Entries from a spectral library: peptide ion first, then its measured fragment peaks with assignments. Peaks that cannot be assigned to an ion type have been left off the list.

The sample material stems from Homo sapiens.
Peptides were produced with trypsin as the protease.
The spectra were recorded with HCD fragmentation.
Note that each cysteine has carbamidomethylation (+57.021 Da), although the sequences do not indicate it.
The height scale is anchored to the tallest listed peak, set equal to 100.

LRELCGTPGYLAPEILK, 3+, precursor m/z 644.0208
133.043	14	imm C(cam)
136.075	92	imm Y
147.112	50	y1
155.081	52	PG internal
159.076	17	GT internal
187.144	9	y3^2
199.107	10	TP internal
227.102	38	PE internal
253.165	10	b2-NH3
260.196	25	y2
298.141	14	APE internal
318.144	41	PGY internal
340.186	39	PEI internal
373.280	15	y3
399.236	9	b3
411.224	14	LAPE internal
431.229	13	PGYL internal
453.270	15	PEIL internal
512.320	17	b4
550.821	12	y10^2
599.376	100	y5
670.413	83	y6
729.370	30	b6
783.499	59	y7
802.423	68	a7
812.409	41	b7-H2O
830.417	86	b7
929.541	23	y8-NH3
946.562	21	y8
984.492	38	b9
1003.580	43	y9
1100.634	34	y10
1119.561	10	a10
1147.553	19	b10
Posterior probability: 99%

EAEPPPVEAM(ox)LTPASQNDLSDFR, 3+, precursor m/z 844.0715
141.103	5	PA-CO internal
169.099	5	PA internal
173.094	7	a2
175.120	4	y1
183.078	17	b2-H2O
201.089	14	b2
227.105	10	EP internal
256.131	5	PAS internal
312.122	10	b3-H2O
322.190	42	y2
330.134	13	b3
391.237	12	PPPV internal
409.175	7	b4-H2O
423.229	5	PPVE internal
437.218	5	y3
520.281	14	PPPVE internal
524.248	13	y4
544.250	4	PVEAM(ox) internal
591.321	9	PPPVEA internal
613.262	4	PASQND internal
616.293	6	y11-H2O^2
625.299	55	y11^2
637.336	14	y5
675.824	9	y12^2
720.358	5	b7
752.361	9	y6
849.403	9	b8
866.406	14	y7
920.445	6	b9
994.464	8	y8
1052.514	8	y19^2
1067.483	8	b10
1069.045	4	y20-CH4SO^2
1069.543	7	y20-CH4SO^2 iso1
1081.503	22	y9
1092.525	4	y20-NH3^2
1101.041	18	y20^2
1152.540	9	y10
1232.572	6	y11-NH3
1249.592	100	y11
1281.607	7	b12
1350.645	10	y12
1463.725	4	y13
Posterior probability: 99%

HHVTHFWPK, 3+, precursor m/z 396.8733
110.072	100	imm H
120.081	27	imm F
129.103	30	y1-H2O
130.087	13	y1-NH3
138.066	3	b2^2
147.113	17	y1
159.092	27	imm W
209.141	11	HV-CO internal
226.155	16	y2-H2O
227.139	3	y2-NH3
237.135	12	HV internal
239.115	6	TH internal
244.166	51	y2
247.132	4	a2
275.125	37	b2
285.134	6	HF internal
297.649	5	b5-H2O^2
306.160	5	FW-CO internal
306.654	15	b5^2
320.171	5	HVT-H2O internal
334.156	4	FW internal
338.182	6	HVT internal
356.183	22	b3-H2O
357.690	8	y5^2
374.194	6	b3
380.188	10	b6^2
386.182	9	THF internal
430.245	9	y3
457.230	17	b4-H2O
471.214	4	HFW internal
473.229	3	b7^2
475.241	10	b4
485.249	4	VTHF internal
572.262	4	THFW internal
577.314	8	y4
584.306	3	a5
594.292	7	b5-H2O
612.301	14	b5
714.371	4	y5
731.373	3	a6
759.370	10	b6
815.419	5	y6
Posterior probability: 99%

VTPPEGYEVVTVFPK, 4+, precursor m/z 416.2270
102.056	47	imm E
120.081	41	imm F
129.103	22	y1-H2O
130.086	9	y1-NH3
136.076	52	imm Y
147.113	23	y1
173.129	44	a2
183.113	10	b2-H2O
193.098	21	GY-CO internal
201.124	43	b2
221.092	13	GY internal
226.155	14	y2-H2O
244.166	100	y2
245.129	5	FP internal
280.166	12	b3-H2O
293.113	4	YE internal
324.155	5	PPE internal
350.134	5	EGY internal
377.218	4	b4-H2O
391.236	49	y3
395.232	15	b4
490.302	14	y4
544.241	9	PPEGY internal
581.293	5	b6
591.352	42	y5
673.285	39	PPEGYE internal
690.417	9	y6
726.347	4	b7-H2O
744.354	14	b7
789.476	3	y7
855.389	5	b8-H2O
873.392	14	b8
Posterior probability: 99%